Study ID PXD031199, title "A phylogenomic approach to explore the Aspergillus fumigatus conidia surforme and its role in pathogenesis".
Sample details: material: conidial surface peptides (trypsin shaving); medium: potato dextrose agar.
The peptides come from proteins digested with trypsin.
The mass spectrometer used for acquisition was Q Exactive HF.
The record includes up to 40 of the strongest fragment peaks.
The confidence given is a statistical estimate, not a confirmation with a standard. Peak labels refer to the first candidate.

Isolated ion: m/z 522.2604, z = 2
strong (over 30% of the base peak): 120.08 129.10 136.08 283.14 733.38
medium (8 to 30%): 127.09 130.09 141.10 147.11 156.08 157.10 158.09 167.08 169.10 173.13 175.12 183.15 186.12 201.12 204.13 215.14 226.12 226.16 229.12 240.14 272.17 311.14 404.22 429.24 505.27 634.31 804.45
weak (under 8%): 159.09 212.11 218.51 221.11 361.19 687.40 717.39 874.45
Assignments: y1 175.12, y4 404.22, y5 505.27, y6 634.31, y7 733.38, b2 311.14, y1-NH3 158.09, a2 283.14, internal VE-CO 201.12, internal VE 229.12, Imm-F 120.08, Imm-Y 136.08
Top candidate: YFVETATGR 99%
Chemical formula: C47H70N12O15
Precursor error: -2.0 ppm
Bond coverage: 5 of 8
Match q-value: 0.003
Precursor neutral mass: 1042.506 Da
Peptide ends: one end was not made by the enzyme
Residues whose order the peaks leave open: Y1-F2, A6-G8